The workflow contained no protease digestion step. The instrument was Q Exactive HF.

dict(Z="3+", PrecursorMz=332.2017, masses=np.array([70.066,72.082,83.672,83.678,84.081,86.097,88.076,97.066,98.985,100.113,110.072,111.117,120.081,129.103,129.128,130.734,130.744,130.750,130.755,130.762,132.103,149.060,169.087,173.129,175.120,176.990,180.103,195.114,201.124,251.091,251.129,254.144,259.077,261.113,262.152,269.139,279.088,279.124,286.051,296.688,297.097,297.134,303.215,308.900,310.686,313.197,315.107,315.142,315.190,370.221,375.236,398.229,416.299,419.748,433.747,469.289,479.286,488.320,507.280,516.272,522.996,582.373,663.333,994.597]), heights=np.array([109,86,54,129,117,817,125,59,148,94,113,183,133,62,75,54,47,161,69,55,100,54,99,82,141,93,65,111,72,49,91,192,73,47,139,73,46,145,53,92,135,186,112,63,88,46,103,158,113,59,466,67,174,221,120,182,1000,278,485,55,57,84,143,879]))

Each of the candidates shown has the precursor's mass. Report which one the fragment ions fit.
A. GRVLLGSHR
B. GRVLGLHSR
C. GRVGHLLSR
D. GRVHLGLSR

Option C. The b and y ions that match come to 3 for A, 4 for B, 10 for C and 6 for D.

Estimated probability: 98%
What each peak is: y1 +R at 175.120, y2 +S at 262.152, y3 +L at 375.236, y4 +L at 488.320, y8++ at 469.289, b3 +GRV at 313.197, b4 +G at 370.221, b5 +H at 507.280, b5++ at 254.144, b6++ +L at 310.686, a5 at 479.286, prec at 994.597, immonium V at 72.082, immonium L/I at 86.097, immonium H at 110.072